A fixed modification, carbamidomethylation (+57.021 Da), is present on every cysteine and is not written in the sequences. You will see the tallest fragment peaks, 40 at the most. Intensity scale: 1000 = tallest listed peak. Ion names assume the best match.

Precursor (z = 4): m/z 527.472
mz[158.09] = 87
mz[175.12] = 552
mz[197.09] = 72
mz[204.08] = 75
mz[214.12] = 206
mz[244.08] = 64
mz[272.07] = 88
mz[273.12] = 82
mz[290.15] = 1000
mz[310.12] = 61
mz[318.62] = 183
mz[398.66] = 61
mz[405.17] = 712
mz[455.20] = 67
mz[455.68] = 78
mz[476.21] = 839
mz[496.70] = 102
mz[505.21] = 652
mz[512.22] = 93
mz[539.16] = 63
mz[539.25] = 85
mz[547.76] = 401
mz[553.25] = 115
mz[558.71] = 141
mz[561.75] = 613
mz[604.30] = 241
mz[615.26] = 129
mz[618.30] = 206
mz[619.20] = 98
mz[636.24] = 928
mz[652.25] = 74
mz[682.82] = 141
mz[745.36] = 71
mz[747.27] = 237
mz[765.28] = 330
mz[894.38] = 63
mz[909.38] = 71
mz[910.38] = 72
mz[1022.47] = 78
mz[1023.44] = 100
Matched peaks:
158.09	y1-NH3
175.12	y1
197.09	b2-NH3
214.12	b2
273.12	y2-NH3
290.15	y2
318.62	y5^2
405.17	y3
476.21	y4
558.71	b9^2
615.26	b10^2
636.24	y5
747.27	y6-H2O
765.28	y6
Top hit: VNKECCH(ox)GDLLECADDR [70%]

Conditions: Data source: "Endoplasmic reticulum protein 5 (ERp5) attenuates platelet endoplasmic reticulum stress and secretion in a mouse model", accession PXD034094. The biological source of the sample is Mus musculus. Sample conditions: genotype: wild type; material: platelet releasate; treatment: thrombin 0.5 U/ml; time: 5 min; sex: male. Digestion was done with trypsin. Peptides were fragmented with HCD and the spectra were recorded on Q Exactive HF.